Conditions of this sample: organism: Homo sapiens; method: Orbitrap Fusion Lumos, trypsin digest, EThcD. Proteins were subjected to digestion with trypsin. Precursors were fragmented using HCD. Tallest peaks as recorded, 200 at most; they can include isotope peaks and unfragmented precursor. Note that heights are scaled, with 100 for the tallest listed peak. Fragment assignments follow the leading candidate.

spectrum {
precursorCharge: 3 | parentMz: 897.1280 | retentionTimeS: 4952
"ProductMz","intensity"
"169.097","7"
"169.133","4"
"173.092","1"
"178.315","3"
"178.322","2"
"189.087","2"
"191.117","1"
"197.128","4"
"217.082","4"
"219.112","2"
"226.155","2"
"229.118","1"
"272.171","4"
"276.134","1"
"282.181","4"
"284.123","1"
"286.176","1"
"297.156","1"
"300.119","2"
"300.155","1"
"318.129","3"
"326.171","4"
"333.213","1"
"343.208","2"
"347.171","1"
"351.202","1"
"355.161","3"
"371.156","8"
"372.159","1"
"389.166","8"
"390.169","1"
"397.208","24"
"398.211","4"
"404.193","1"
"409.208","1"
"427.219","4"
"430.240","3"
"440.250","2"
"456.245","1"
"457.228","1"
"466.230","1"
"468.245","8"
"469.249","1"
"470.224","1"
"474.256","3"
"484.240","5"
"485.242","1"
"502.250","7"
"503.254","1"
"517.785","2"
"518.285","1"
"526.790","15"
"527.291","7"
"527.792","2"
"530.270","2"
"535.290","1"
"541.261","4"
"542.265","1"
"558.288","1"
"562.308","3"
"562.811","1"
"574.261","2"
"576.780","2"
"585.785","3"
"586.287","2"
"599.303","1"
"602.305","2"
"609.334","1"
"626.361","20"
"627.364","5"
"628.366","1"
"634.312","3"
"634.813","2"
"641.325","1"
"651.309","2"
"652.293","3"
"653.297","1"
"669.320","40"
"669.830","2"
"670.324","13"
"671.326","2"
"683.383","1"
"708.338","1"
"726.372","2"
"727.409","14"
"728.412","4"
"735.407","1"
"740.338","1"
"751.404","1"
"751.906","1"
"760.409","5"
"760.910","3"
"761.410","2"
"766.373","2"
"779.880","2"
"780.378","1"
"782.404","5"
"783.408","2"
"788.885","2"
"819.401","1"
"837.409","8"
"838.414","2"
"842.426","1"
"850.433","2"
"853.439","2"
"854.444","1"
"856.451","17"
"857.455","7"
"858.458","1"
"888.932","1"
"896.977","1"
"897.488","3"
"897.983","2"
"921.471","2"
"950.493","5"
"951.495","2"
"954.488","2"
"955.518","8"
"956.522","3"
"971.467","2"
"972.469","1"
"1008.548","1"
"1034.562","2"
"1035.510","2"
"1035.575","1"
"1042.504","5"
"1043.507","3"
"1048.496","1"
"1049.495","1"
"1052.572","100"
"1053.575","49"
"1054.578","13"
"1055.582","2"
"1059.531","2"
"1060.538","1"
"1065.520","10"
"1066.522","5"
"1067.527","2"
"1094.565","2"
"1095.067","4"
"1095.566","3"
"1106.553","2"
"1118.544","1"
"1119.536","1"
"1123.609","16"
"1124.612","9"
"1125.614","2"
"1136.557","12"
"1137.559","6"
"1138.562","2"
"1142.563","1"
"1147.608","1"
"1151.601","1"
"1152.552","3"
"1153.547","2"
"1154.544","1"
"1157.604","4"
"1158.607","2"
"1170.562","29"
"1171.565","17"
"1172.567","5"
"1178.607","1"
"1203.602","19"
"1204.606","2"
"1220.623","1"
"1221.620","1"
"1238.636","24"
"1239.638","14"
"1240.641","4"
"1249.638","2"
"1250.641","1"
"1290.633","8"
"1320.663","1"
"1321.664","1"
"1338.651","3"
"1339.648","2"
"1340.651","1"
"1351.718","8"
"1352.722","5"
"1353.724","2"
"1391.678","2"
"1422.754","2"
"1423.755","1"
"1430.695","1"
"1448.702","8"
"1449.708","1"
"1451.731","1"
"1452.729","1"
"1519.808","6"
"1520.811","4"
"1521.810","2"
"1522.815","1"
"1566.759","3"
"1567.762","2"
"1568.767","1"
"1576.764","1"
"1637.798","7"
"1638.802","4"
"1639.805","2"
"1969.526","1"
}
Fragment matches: 272.171 (y2) | 343.208 (y3) | 430.240 (y4) | 626.361 (y6) | 856.451 (y8) | 955.518 (y9) | 1052.572 (y10) | 526.790 (y10^2) | 1123.609 (y11) | 562.308 (y11^2) | 1238.636 (y12) | 1351.718 (y13) | 1422.754 (y14) | 1519.808 (y15) | 760.409 (y15^2) | 1094.565 (y21^2) | 217.082 (b2) | 318.129 (b3) | 389.166 (b4) | 502.250 (b5) | 599.303 (b6) | 842.426 (b8) | 971.467 (b9) | 1042.504 (b10) | 1170.562 (b11) | 585.785 (b11^2) | 634.312 (b12^2) | 1338.651 (b13) | 669.830 (b13^2) | 1451.731 (b14) | 726.372 (b14^2) | 1566.759 (b15) | 1637.798 (b16) | 819.401 (b16^2) | 609.334 (y6-17) | 1034.562 (y10-18) | 517.785 (y10-18^2) | 1220.623 (y12-18) | 1221.620 (y12-17) | 751.404 (y15-18^2) | 300.119 (b3-18) | 371.156 (b4-18) | 484.240 (b5-18) | 1152.552 (b11-18) | 576.780 (b11-18^2) | 189.087 (a2) | 474.256 (a5) | 1142.563 (a11) | 169.097 (int(PA)) | 169.133 (int(PV-28)) | 173.092 (int(TA)) | 197.128 (int(PV)) | 226.155 (int(PK)) | 229.118 (int(LD)) | 282.181 (int(ALP)) | 284.123 (int(DAP)) | 286.176 (int(TAL)) | 297.156 (int(AQP)) | 300.155 (int(ALD)) | 326.171 (int(PVE)) | 397.208 (int(PALD)) | 427.219 (int(PVET)) | 468.245 (int(PALDA)) | 470.224 (int(PKDE)) | 541.261 (int(PKDEA)) | 669.320 (int(PKDEAQ)) | 372.159 (b4-18 13C) | 390.169 (b4 13C) | 398.211 (int(PALD) 13C) | 469.249 (int(PALDA) 13C) | 485.242 (b5-18 13C) | 503.254 (b5 13C) | 518.285 (y10-18^2 13C) | 527.291 (y10^2 13C) | 527.792 (y10^2 13C2) | 542.265 (int(PKDEA) 13C) | 562.811 (y11^2 13C) | 586.287 (b11^2 13C) | 627.364 (y6 13C) | 628.366 (y6 13C2) | 634.813 (b12^2 13C) | 670.324 (int(PKDEAQ) 13C) | 671.326 (int(PKDEAQ) 13C2) | 751.906 (y15-18^2 13C) | 760.910 (y15^2 13C) | 761.410 (y15^2 13C2) | 857.455 (y8 13C) | 858.458 (y8 13C2) | 956.522 (y9 13C) | 972.469 (b9 13C) | 1043.507 (b10 13C) | 1053.575 (y10 13C) | 1054.578 (y10 13C2) | 1055.582 (y10 13C3) | 1095.067 (y21^2 13C) | 1095.566 (y21^2 13C2) | 1124.612 (y11 13C) | 1125.614 (y11 13C2) | 1153.547 (b11-18 13C) | 1154.544 (b11-18 13C2) | 1171.565 (b11 13C) | 1172.567 (b11 13C2) | 1239.638 (y12 13C) | 1240.641 (y12 13C2) | 1339.648 (b13 13C) | 1340.651 (b13 13C2) | 1352.722 (y13 13C) | 1353.724 (y13 13C2) | 1423.755 (y14 13C) | 1452.729 (b14 13C) | 1520.811 (y15 13C) | 1521.810 (y15 13C2) | 1522.815 (y15 13C3) | 1567.762 (b15 13C) | 1568.767 (b15 13C2) | 1638.802 (b16 13C) | 1639.805 (b16 13C2)
Top candidate: SETALPKDEAQPALDAPVETPVSAPR - 99%
PTMs: none
Molecular formula: C116H189N31O42
Precursor error: +0.6 ppm
Share of listed intensity explained: 77%
Bond coverage: 20 of 25
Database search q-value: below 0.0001
Measured neutral mass: 2688.362 Da
Another precursor seems to contribute: AFQGTSPANADSLMASVK/2 at m/z 897.94, with 219.112 (b2) | 333.213 (y3) | 347.171 (b3) | 404.193 (b4) | 535.290 (y5) | 735.407 (y7) | 850.433 (y8) | 921.471 (y9) | 1035.510 (y10) | 1106.553 (y11) | 1203.602 (y12) | 1290.633 (y13) | 1391.678 (y14) | 1448.702 (y15) | 1576.764 (y16)